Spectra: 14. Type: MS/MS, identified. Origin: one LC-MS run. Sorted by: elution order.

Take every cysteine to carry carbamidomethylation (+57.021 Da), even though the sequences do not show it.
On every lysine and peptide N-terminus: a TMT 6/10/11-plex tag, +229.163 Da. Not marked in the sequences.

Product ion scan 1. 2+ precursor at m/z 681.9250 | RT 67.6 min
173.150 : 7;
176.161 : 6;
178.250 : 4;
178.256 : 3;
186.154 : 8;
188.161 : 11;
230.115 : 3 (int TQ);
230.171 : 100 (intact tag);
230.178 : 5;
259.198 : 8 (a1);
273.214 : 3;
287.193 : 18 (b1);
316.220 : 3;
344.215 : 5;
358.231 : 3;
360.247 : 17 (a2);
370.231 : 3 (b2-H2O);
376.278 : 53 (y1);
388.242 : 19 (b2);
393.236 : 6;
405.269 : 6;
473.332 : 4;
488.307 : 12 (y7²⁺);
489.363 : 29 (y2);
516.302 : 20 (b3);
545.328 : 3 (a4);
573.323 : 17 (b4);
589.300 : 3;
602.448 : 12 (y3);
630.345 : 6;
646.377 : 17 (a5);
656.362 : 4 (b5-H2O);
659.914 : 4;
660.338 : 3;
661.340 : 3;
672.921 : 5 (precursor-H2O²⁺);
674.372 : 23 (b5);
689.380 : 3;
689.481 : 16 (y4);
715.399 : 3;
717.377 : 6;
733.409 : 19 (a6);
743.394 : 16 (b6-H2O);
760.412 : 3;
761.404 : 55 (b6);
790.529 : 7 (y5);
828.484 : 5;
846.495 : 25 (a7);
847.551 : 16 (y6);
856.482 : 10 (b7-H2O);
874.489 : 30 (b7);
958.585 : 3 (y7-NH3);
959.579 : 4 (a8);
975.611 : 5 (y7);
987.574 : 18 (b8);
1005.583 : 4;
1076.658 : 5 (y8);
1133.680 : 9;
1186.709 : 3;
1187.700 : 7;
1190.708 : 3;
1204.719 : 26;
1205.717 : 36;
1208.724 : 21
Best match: GTQGTSIIK
Posterior probability: 0.99
Lower-ranked matches: none
Precursor error: +5.2 ppm
Protein's organism: Desulfitobacterium hafniense

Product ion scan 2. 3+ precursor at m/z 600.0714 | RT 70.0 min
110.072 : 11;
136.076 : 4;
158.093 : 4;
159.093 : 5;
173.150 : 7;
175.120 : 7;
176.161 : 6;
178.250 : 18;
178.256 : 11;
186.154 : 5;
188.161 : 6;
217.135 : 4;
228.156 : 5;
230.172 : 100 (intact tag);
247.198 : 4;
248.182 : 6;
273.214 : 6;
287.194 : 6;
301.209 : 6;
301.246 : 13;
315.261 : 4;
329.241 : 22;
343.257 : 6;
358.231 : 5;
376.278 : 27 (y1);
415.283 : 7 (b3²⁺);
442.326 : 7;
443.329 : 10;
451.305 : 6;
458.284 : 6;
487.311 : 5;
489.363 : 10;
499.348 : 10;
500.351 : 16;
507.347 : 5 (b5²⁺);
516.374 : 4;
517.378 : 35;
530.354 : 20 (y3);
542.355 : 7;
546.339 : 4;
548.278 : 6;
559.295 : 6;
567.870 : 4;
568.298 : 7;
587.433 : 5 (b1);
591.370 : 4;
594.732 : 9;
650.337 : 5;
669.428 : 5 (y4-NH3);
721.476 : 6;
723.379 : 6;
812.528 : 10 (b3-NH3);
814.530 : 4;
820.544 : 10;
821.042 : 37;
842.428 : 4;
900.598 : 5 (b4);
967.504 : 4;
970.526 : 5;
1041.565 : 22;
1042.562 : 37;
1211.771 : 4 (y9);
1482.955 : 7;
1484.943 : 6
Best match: KIEAIVRPGK
Posterior probability: 0.90
Lower-ranked matches: none
Precursor error: +6.4 ppm
Protein's organism: Desulfitobacterium hafniense

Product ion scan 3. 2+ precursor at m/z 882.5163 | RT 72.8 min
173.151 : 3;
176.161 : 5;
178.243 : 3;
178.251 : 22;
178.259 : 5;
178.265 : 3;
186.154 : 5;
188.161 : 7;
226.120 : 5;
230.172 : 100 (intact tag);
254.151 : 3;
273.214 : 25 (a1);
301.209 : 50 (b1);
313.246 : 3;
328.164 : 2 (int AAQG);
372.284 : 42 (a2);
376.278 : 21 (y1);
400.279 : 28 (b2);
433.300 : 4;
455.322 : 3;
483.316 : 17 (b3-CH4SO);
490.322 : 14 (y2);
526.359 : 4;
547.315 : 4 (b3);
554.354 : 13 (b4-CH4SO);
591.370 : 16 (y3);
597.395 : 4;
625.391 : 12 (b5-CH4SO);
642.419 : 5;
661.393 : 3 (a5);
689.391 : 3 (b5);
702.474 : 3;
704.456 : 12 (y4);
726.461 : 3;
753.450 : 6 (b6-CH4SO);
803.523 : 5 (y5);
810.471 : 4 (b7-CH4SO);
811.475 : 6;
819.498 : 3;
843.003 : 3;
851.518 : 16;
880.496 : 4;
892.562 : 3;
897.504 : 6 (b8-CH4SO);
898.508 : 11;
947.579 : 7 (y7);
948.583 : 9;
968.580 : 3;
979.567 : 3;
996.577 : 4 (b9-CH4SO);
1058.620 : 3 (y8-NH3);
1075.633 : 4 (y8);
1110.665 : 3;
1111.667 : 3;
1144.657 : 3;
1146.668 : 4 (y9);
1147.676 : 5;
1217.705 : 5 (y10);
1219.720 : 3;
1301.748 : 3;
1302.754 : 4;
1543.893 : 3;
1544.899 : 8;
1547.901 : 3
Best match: AVM[+15.9949]AAQGSVLTNK
Posterior probability: 0.99
Lower-ranked matches: none
Precursor error: +9.3 ppm
Protein's organism: Desulfitobacterium hafniense

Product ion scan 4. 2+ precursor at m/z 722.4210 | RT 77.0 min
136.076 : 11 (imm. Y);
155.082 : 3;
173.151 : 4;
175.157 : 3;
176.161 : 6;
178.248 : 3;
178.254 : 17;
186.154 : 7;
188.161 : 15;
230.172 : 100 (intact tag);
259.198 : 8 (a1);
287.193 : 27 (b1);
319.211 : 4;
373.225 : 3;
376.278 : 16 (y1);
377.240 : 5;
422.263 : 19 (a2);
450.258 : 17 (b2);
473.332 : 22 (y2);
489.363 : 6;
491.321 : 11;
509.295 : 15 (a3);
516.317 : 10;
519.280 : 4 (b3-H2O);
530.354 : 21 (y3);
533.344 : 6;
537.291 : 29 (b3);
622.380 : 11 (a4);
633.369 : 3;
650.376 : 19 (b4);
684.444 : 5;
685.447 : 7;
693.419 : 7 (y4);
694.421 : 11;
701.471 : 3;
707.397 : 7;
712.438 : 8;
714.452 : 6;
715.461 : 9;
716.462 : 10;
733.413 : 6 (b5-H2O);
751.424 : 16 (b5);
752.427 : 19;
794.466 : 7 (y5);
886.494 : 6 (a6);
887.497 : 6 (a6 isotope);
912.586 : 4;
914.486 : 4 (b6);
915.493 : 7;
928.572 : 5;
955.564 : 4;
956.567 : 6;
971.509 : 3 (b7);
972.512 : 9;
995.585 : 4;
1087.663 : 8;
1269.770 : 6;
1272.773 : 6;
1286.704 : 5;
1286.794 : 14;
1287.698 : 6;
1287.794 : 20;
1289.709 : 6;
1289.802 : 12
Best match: GYSLTYGPK
Posterior probability: 0.99
Lower-ranked matches: none
Precursor error: +6.9 ppm
Protein's organism: Desulfitobacterium hafniense

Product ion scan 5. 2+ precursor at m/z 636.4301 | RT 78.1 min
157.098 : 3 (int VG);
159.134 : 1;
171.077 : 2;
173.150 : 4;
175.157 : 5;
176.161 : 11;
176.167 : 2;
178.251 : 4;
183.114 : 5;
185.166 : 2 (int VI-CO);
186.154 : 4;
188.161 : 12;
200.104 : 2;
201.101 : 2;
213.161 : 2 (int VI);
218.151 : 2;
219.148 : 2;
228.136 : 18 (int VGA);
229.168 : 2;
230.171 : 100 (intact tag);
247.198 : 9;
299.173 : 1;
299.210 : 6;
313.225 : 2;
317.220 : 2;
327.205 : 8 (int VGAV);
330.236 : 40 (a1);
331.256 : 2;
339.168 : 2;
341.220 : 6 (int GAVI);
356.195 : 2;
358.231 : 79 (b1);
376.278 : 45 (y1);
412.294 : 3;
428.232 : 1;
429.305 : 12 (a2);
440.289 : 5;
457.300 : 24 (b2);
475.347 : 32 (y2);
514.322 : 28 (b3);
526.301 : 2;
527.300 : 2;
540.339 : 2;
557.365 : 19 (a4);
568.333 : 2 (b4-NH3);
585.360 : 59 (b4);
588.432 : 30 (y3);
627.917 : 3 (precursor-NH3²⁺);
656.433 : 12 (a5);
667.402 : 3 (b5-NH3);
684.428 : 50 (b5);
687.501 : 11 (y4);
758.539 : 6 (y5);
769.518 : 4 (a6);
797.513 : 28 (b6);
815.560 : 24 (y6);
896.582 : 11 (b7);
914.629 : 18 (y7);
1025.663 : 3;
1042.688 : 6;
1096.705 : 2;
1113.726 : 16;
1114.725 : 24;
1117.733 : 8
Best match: QVGAVIVK
Posterior probability: 0.99
Lower-ranked matches: none
Precursor error: +6.1 ppm
Protein's organism: Desulfitobacterium hafniense

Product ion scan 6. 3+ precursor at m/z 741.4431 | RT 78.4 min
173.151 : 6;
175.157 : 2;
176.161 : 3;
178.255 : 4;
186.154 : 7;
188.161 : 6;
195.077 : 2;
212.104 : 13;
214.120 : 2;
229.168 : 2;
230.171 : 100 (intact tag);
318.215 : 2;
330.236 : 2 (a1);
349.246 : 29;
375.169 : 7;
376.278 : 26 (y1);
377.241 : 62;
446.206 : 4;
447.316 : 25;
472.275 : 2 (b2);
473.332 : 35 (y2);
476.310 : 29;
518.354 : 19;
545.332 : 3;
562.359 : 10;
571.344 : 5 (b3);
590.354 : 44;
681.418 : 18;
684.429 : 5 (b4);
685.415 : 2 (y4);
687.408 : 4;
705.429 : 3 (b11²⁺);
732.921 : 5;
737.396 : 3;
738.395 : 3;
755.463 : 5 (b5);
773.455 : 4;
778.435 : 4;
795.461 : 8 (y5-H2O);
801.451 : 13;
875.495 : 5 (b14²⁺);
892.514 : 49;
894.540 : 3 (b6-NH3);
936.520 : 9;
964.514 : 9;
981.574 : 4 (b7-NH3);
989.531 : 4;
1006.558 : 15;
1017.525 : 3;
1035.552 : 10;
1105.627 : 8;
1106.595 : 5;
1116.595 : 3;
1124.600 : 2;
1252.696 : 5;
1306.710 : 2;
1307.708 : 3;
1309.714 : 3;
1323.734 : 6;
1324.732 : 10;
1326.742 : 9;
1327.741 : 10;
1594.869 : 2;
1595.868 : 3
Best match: QNVIARSIAINQPDPK
Posterior probability: 0.90
Lower-ranked matches: none
Precursor error: +5.7 ppm
Protein's organism: Desulfitobacterium hafniense

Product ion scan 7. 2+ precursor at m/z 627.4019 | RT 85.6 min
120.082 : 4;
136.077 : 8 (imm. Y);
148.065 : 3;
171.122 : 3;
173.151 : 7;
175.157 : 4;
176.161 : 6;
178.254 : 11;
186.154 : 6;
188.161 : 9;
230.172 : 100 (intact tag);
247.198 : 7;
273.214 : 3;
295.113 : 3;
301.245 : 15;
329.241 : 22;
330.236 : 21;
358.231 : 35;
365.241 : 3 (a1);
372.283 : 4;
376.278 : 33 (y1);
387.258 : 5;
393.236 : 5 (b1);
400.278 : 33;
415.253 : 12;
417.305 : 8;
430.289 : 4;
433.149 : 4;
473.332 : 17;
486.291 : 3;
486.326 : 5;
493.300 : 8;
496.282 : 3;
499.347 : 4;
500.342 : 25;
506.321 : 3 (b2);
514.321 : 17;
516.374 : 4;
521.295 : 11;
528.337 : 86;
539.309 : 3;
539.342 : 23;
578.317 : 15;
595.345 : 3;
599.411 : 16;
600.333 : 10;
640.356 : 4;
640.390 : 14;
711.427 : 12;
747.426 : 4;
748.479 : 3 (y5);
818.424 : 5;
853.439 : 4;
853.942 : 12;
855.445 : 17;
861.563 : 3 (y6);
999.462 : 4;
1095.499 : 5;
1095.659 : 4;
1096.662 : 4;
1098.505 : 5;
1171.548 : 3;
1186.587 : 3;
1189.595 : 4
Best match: YLTLASK
Posterior probability: 0.85
Lower-ranked matches: none
Precursor error: +7.6 ppm
Protein's organism: Desulfitobacterium hafniense

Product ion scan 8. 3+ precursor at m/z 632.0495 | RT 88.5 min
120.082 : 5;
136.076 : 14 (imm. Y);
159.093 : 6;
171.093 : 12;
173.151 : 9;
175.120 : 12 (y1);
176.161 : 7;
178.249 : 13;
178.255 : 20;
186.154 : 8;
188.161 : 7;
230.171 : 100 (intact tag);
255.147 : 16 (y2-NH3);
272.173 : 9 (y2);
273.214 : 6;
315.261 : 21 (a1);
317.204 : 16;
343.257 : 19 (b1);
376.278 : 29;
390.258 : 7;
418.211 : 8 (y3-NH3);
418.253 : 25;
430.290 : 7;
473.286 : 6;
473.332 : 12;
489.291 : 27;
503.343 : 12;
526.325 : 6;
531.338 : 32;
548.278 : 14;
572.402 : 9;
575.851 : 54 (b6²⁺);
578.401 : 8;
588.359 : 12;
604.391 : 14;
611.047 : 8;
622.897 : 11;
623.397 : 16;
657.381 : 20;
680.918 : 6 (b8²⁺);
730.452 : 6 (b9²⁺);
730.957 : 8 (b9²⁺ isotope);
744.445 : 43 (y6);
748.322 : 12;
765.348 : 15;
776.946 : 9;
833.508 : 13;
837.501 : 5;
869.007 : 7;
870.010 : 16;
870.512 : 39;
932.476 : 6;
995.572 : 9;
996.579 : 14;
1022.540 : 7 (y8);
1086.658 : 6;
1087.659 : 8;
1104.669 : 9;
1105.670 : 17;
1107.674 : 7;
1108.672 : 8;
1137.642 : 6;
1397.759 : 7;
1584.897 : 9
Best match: IATKYDLPVYPR
Posterior probability: 0.99
Lower-ranked matches: none
Precursor error: +7.2 ppm
Protein's organism: Desulfitobacterium hafniense

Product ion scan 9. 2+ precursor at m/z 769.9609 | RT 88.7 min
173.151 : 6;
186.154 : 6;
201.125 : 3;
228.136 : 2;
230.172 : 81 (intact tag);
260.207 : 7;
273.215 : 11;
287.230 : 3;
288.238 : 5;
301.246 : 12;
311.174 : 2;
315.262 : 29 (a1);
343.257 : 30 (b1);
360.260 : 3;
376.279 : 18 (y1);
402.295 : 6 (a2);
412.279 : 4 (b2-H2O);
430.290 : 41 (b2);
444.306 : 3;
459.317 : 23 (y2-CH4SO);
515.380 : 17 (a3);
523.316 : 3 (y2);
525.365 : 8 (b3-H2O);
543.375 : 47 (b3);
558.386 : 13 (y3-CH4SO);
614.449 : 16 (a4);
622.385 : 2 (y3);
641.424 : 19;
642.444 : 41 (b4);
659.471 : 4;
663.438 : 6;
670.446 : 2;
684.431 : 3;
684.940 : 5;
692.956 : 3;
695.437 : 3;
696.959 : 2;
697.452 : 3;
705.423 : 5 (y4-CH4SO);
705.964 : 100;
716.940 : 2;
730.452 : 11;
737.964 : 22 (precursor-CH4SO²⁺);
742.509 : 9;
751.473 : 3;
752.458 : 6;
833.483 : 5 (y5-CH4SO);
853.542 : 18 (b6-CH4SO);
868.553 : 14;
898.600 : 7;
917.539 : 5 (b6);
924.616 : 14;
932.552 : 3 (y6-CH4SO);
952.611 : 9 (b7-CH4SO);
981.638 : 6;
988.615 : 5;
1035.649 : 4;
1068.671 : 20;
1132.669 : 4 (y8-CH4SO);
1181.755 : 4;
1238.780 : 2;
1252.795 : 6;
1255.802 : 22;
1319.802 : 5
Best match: ISLVQM[+15.9949]VM[+15.9949]K
Posterior probability: 0.99
Lower-ranked matches: none
Precursor error: +6.2 ppm
Protein's organism: Desulfitobacterium hafniense

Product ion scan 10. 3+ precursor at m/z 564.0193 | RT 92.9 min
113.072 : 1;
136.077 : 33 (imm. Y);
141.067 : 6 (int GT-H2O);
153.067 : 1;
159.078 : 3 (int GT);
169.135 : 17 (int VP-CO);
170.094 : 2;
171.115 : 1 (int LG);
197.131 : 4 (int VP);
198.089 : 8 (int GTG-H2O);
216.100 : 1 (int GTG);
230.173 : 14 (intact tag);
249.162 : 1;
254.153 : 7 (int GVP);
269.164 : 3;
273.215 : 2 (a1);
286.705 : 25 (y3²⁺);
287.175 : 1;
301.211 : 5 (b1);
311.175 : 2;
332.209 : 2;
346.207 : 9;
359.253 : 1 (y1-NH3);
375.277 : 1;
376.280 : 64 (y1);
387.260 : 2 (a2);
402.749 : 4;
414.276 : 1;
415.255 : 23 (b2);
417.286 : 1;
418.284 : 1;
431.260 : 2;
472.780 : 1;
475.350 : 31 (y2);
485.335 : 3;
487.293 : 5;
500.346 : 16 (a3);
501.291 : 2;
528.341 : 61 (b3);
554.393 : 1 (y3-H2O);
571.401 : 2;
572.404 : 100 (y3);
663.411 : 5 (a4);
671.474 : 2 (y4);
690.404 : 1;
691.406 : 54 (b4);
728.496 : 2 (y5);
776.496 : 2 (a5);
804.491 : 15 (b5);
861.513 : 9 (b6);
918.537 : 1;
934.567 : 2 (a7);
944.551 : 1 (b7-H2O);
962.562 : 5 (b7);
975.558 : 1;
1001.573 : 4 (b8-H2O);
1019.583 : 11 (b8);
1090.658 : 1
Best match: ANIYLGTGVPVK
Posterior probability: 0.99
Lower-ranked matches: none
Precursor error: +7.7 ppm
Protein's organism: Desulfitobacterium hafniense

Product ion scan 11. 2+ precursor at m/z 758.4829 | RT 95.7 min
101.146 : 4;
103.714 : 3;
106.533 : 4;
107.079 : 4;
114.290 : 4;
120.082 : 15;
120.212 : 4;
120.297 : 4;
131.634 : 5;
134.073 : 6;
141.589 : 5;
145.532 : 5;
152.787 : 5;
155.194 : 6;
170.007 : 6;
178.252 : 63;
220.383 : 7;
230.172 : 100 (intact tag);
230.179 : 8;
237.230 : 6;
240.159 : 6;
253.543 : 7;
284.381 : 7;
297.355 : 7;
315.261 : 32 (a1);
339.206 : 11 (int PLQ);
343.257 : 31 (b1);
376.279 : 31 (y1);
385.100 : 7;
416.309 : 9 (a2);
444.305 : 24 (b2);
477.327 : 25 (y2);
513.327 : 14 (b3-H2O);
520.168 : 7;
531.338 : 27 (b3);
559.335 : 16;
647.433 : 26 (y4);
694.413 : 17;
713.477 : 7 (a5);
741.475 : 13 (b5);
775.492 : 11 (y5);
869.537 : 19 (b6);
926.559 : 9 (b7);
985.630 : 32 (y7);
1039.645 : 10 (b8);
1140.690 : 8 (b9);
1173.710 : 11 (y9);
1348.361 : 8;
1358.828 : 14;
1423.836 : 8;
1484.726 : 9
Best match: LTSPLQGLTK
Posterior probability: 0.99
Lower-ranked matches: none
Precursor error: +4.9 ppm
Protein's organism: Desulfitobacterium hafniense

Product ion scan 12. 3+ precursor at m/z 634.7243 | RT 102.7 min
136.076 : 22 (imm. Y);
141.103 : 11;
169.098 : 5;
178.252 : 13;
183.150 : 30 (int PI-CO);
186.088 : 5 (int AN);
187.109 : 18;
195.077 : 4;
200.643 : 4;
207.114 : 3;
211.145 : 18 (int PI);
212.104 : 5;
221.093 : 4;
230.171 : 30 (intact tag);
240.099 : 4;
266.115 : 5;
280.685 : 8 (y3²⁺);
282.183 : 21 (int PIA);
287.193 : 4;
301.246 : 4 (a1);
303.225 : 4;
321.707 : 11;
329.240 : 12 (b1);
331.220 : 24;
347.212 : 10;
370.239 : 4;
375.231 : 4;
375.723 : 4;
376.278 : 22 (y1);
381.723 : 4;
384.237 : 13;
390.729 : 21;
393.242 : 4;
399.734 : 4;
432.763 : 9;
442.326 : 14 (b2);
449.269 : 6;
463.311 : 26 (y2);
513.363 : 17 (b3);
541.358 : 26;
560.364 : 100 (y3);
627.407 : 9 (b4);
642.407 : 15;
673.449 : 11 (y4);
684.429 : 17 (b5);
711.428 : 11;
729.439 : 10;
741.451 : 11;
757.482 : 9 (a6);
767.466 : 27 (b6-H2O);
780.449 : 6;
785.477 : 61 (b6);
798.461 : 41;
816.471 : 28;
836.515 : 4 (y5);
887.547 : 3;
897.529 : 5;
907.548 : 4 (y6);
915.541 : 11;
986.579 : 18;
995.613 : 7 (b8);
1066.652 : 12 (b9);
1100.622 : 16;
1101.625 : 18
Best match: VLANGTPIAYLPSK
Posterior probability: 0.99
Lower-ranked matches: none
Precursor error: +6.2 ppm
Protein's organism: Desulfitobacterium hafniense

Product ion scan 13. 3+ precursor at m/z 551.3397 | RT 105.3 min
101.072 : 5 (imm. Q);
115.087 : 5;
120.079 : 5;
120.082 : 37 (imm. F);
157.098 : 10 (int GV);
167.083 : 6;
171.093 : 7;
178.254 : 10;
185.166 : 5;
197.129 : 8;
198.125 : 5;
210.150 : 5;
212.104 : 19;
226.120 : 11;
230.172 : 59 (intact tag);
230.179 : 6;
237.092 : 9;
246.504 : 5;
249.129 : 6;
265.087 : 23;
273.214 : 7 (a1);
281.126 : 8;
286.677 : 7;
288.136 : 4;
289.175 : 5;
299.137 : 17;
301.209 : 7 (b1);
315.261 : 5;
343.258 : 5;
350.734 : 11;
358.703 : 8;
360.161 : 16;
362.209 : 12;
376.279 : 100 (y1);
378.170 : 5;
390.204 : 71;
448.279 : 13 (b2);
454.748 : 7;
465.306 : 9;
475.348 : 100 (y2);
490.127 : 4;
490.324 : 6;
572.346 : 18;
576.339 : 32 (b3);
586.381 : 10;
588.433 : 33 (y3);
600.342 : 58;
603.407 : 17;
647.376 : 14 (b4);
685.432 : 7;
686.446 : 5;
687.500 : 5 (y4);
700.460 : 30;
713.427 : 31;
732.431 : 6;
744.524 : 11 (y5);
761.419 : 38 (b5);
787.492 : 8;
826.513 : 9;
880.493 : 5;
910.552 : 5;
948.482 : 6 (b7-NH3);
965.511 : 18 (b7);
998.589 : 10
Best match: AFQANFGVLVK
Posterior probability: 0.99
Lower-ranked matches: none
Precursor error: +6.6 ppm
Protein's organism: Desulfitobacterium hafniense

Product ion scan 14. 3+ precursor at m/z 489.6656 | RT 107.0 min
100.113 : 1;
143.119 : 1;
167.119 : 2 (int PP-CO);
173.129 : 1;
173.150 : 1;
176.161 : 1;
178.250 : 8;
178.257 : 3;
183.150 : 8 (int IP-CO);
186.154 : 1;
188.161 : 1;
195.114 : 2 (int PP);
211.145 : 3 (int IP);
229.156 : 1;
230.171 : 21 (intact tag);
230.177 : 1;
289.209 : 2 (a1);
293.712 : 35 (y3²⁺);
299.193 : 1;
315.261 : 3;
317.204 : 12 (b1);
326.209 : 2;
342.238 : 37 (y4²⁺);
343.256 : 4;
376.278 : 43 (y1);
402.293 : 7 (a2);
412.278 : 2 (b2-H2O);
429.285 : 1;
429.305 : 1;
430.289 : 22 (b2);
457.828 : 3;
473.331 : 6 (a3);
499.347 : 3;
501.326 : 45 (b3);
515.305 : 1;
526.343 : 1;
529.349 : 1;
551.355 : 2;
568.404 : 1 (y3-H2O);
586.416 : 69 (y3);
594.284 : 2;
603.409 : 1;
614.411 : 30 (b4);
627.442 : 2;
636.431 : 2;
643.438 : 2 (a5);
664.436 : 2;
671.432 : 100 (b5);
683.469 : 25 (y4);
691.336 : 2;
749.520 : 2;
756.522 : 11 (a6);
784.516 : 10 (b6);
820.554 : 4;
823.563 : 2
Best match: SIALGIPPLK
Posterior probability: 0.85
Lower-ranked matches: SIALGLPPLK, probability 0.10
Leucine and isoleucine cannot be told apart here.
Precursor error: +7.6 ppm
Protein's organism: Desulfitobacterium hafniense

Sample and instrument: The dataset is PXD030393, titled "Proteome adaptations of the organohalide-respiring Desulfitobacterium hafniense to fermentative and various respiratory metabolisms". Sample origin: Desulfitobacterium hafniense DCB-2. Experimental condition: strain: DCB-2; material: cells; extract: OFF-Gel peptide fraction; fraction: 12. The digesting enzyme was trypsin. Fragmentation was carried out by HCD, with Orbitrap Fusion Lumos as the instrument.